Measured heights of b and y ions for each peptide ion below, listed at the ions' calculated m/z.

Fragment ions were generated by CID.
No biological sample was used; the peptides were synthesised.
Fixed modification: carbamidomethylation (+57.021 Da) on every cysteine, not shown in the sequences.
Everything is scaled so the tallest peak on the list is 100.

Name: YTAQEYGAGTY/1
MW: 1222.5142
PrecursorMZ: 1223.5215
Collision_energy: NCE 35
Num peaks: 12
464.214 7 b4
468.209 3 y5
593.257 19 b5
631.272 54 y6
756.320 54 b6
760.315 31 y7
813.341 25 b7
884.378 92 b8
888.373 15 y8
941.400 54 b9
959.411 17 y9
1042.448 100 b10

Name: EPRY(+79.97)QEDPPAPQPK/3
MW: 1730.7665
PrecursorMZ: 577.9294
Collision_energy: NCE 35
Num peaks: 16
227.103 1 b2
244.166 2 y2
319.187 3 y6^2
367.713 100 y7^2
425.227 7 y8^2
469.277 7 y4
489.748 2 y9^2
499.684 15 b7^2
540.314 12 y5
548.211 7 b8^2
632.256 2 b10^2
637.367 22 y6
734.420 24 y7
744.811 2 b12^2
849.446 2 y8
998.362 9 b7

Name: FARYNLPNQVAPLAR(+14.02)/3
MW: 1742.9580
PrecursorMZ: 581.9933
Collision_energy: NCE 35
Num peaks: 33
189.135 1 y1
235.658 7 y4^2
271.176 3 y5^2
373.256 2 y3
375.214 2 b3
383.206 3 b6^2
384.740 3 y7^2
431.732 7 b7^2
441.761 1 y8^2
470.309 56 y4
488.754 10 b8^2
490.288 64 y9^2
538.277 6 b4
541.346 100 y5
546.830 8 y10^2
552.783 65 b9^2
602.317 92 b10^2
603.851 2 y11^2
637.836 36 b11^2
640.414 37 y6
652.320 4 b5
685.383 1 y12^2
686.362 1 b12^2
742.904 2 b13^2
763.434 5 y13^2
765.404 44 b6
768.473 9 y7
778.423 2 b14^2
798.952 1 y14^2
882.516 3 y8
976.500 4 b8
979.568 1 y9
1104.558 2 b9

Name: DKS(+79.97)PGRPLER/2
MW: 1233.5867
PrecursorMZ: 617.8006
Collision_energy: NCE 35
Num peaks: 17
244.129 3 b2
304.162 1 y2
364.214 2 y6^2
411.128 3 b3
412.741 36 y7^2
417.246 1 y3
496.240 30 y8^2
508.180 2 b4
514.298 20 y4
530.745 4 b9^2
560.287 100 y9^2
565.202 2 b5
670.399 1 y5
721.303 9 b6
824.474 16 y7
991.472 1 y8
1060.482 2 b9

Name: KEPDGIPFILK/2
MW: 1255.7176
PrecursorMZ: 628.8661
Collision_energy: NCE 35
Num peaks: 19
258.145 5 b2
260.197 3 y2
355.198 2 b3
373.281 1 y3
470.225 9 b4
499.271 1 b9^2
500.297 20 y9^2
555.813 2 b10^2
564.819 4 y10^2
617.402 32 y5
640.330 4 b6
730.486 1 y6
787.508 17 y7
884.451 2 b8
902.535 3 y8
997.535 7 b9
999.587 100 y9
1110.619 9 b10
1128.630 14 y10

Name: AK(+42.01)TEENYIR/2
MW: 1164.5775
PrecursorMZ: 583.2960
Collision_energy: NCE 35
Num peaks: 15
175.119 4 y1
242.150 28 b2
288.203 8 y2
343.198 14 b3
451.266 6 y3
472.240 3 b4
547.777 10 y8^2
565.309 27 y4
601.283 2 b5
694.352 13 y5
715.326 2 b6
823.394 25 y6
878.389 4 b7
924.442 100 y7
991.473 7 b8